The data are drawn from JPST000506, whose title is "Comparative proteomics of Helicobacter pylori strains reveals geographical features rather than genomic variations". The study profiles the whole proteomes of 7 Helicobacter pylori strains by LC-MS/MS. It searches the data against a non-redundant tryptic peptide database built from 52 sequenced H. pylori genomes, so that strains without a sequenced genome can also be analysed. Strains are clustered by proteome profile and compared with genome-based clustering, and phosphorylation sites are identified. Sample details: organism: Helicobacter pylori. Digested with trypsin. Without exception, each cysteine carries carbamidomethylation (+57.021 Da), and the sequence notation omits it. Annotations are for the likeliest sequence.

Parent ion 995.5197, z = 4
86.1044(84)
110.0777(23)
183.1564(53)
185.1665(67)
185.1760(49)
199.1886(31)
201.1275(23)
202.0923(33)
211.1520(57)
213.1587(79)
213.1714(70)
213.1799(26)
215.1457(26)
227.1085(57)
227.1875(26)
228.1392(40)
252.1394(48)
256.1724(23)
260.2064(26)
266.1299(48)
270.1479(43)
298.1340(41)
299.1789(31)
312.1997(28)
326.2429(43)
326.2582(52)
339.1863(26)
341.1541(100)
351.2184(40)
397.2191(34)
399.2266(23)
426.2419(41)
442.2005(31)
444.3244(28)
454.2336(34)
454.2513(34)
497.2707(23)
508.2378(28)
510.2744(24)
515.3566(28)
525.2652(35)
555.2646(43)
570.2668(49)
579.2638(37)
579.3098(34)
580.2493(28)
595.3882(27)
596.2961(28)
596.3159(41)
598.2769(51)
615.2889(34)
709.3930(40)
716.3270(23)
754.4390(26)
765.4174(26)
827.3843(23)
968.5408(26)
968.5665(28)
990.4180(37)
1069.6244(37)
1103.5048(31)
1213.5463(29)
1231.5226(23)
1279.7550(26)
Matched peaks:
- y2 +IK, 260.2064
- y4 +AI, 444.3244
- y5 +A, 515.3566
- y9, 968.5665
- y10 +T, 1069.6244
- y12 +PI, 1279.7550
- b2 +VI, 213.1587
- b3 +L, 326.2429
- b7, 754.4390
- a2, 185.1665
Proposed peptide: VILINSNPATVMTDPEFSHQTYIQPITPENIAAIIK
Match probability: 90%
Also possible: none
Modifications: none
Protein: Carbamoyl phosphate synthase large chain (carB, Q9ZKT2)
Position in protein: 44-79
Order not fixed by the main ion series: V1-I2, I4-N7, P8-Q24, P25-I26, P28-I31, A33-I34, I35-K36